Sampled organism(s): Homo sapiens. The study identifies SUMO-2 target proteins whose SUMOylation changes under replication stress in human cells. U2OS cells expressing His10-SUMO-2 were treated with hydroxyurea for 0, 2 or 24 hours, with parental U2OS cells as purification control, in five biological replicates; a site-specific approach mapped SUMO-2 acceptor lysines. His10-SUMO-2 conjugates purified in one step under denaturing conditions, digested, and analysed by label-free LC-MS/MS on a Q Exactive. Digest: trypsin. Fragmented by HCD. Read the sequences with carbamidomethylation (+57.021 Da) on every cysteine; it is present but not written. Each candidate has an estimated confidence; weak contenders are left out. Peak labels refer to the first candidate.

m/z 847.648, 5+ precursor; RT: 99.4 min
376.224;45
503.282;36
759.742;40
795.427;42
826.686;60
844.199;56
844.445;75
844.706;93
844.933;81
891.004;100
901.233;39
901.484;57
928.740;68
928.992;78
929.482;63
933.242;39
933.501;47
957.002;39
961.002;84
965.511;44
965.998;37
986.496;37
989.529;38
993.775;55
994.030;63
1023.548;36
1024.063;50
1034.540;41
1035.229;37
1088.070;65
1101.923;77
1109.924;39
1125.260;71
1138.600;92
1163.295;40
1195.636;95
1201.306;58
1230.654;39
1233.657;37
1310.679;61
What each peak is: 503.282 is y4, 1023.548 is y18++, 1088.070 is y19++ +E, 1138.600 is y20++ +T, 1230.654 is y22++ +AL, 1310.679 is y23++ +C, 1035.229 is y27+++, 1125.260 is y30+++ +AAQ, 376.224 is b3 +VYL
Proposed peptide: VYLEQNLAAQDRVLCALTEANVQYAAVRRVLSDLDQK at M+1 (more likely than not)